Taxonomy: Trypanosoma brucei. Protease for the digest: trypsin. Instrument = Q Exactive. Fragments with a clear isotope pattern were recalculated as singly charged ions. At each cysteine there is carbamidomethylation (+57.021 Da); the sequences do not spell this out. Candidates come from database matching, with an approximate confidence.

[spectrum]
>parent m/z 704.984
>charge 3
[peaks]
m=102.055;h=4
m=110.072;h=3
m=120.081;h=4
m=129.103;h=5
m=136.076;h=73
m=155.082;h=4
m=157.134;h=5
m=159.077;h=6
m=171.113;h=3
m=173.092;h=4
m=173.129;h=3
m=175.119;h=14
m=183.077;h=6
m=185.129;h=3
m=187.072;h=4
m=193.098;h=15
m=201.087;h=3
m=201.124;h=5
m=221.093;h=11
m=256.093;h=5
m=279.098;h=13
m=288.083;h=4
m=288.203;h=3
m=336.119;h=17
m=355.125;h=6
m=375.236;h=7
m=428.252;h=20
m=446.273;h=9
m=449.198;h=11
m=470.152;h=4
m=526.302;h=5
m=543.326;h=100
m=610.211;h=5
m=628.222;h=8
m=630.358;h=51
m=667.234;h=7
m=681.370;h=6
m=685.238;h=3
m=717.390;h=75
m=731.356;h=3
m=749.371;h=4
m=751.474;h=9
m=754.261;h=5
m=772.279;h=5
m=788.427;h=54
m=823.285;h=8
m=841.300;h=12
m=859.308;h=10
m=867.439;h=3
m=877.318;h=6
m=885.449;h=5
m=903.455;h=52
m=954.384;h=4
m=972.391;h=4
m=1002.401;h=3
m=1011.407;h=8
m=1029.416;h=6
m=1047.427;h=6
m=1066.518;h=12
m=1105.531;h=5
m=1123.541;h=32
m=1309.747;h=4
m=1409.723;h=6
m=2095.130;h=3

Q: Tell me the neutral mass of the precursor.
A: 2111.930 Da; that is (m/z − 1.00728) times 3.

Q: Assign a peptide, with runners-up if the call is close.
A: Q[+0.9840]AGDDGTGSSLGYDASSPASLR - 99%

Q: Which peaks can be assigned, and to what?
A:
y1	175.119
y2	288.203
y3	375.236
y4	446.273
y5	543.326
y6	630.358
y7	717.390
y8	788.427
y9	903.455
y10	1066.518
y11	1123.541
b2	201.087
b10	877.318
b12	1047.427
y5-NH3	526.302
y9-H2O	885.449
y11-H2O	1105.531
b2-H2O	183.077
b4-H2O	355.125
b5-H2O	470.152
b7-H2O	628.222
b8-H2O	685.238
b9-H2O	772.279
b10-H2O	859.308
b11-H2O	972.391
b12-H2O	1029.416
a1	102.055
a2	173.092
internal-GT	159.077
internal-LG	171.113
internal-SL-CO	173.129
internal-DA	187.072
internal-GY-CO	193.098
internal-SL	201.124
internal-GY	221.093
internal-YD	279.098
internal-GDD	288.083
internal-GYD	336.119
imm. Y	136.076

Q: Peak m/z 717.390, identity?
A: The signal at m/z 717.390 corresponds to y7, namely the last 7 residues (SSPASLR), charge 1+.

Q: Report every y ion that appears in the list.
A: y1, y2, y3, y4, y5, y6, y7, y8, y9, y10 and y11.

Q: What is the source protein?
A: Kinesin-like protein (Tb10.61.1750, Q388B7), residues 146 to 167.

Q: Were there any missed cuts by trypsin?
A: No site was missed.